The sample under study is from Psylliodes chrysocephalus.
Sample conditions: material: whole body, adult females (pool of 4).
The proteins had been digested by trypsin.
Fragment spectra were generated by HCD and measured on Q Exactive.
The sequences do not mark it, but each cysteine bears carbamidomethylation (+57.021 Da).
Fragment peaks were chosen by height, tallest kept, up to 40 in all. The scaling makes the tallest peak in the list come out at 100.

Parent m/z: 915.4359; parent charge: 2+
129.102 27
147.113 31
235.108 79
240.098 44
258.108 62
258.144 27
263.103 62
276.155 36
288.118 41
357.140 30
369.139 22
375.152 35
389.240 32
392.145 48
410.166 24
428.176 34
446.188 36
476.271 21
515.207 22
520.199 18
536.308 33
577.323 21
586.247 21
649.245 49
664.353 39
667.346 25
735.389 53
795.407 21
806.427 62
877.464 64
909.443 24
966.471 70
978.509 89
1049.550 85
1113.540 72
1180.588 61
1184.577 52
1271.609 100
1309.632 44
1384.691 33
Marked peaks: [(147.113, "y1 +K"), (276.155, "y2 +E"), (389.240, "y3 +I"), (536.308, "y4 +F"), (667.346, "y5 +M"), (795.407, "y7 +GA"), (909.443, "y8 +N"), (966.471, "y9 +G"), (1113.540, "y10 +F"), (1184.577, "y11 +A"), (1271.609, "y12 +S"), (1384.691, "y13 +L"), (375.152, "b4"), (446.188, "b5 +A"), (129.102, "y1-H2O"), (258.144, "y2-H2O"), (357.140, "b4-H2O"), (428.176, "b5-H2O"), (288.118, "int(SEA)")]
ID: ASSEALSAFGNGAMFIEK - 90%
PTMs: none; Molecular formula: C80H124N20O27S; Backbone bonds with an ion: 13 of 17; From protein: Pyruvate carboxylase (PSYICH_LOCUS11609, A0A9P0CYZ9); Species: Psylliodes chrysocephalus; Measured neutral mass: 1828.857 Da; Residues whose order the peaks leave open: A1-E4, G12-A13